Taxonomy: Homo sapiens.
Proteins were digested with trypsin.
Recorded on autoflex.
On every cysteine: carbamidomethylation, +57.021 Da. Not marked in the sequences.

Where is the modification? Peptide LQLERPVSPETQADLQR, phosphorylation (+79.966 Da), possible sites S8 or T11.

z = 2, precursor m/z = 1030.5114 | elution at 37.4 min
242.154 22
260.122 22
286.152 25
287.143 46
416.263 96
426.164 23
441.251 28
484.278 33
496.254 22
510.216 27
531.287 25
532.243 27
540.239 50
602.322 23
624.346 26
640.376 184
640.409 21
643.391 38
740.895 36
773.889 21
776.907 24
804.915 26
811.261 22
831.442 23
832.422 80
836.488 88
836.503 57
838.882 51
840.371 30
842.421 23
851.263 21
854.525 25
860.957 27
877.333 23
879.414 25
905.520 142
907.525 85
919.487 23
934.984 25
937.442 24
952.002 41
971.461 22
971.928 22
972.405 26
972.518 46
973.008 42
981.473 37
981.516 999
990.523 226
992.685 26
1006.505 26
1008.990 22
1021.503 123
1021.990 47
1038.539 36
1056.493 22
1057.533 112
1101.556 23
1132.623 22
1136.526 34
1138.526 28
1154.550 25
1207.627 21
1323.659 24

The assignment to S8 agrees with y7 at 831.442 and y9 at 1057.533, while the assignment to T11 does not. S8 is the modified position, so the peptide reads LQLERPVS[+79.9663]PETQADLQR.

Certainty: 99%
Peak annotations: y3 at 416.263; y4 at 531.287; y5 at 602.322; y7 at 831.442; y9 at 1057.533; b2 at 242.154; b4 at 484.278; b5 at 640.376; b7 at 836.503; b15++ at 879.414; y2-NH3 at 286.152; y15-H3PO4++ at 860.957; b8-H3PO4 at 905.520; b14-H3PO4++ at 773.889; prec-H3PO4++ at 981.516; prec-H2O++ at 1021.503; prec-NH3++ at 1021.990